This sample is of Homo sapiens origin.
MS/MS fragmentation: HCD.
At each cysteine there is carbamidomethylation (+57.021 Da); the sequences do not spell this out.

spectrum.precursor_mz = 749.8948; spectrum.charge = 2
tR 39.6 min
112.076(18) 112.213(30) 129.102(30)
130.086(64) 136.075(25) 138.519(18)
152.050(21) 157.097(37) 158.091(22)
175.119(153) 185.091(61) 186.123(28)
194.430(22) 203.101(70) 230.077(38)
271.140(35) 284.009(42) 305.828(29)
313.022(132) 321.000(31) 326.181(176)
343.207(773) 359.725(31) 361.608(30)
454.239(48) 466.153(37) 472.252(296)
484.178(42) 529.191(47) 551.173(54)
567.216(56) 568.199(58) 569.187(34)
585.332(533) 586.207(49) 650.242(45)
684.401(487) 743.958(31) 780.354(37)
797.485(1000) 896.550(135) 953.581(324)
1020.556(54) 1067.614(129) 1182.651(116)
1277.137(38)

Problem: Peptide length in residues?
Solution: Residues: 14.

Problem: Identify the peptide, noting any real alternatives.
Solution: TTNDNGVLVLEPAR [very strong]

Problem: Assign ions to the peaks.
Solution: internal GV-CO at 129.102; internal GV at 157.097; y(1)-NH3 at 158.091; y(1) at 175.119; b(2)-H2O at 185.091; b(2) at 203.101; internal ND at 230.077; internal NGV at 271.140; y(3)-NH3 at 326.181; y(3) at 343.207; y(4)-H2O at 454.239; y(4) at 472.252; b(5)-NH3 at 529.191; y(5) at 585.332; b(6)-NH3 at 586.207; y(6) at 684.401; y(7) at 797.485; y(8) at 896.550; y(9) at 953.581; y(10) at 1067.614; y(11) at 1182.651

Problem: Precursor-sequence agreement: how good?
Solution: Against the calculated m/z of 749.8966, the error is -2.4 ppm.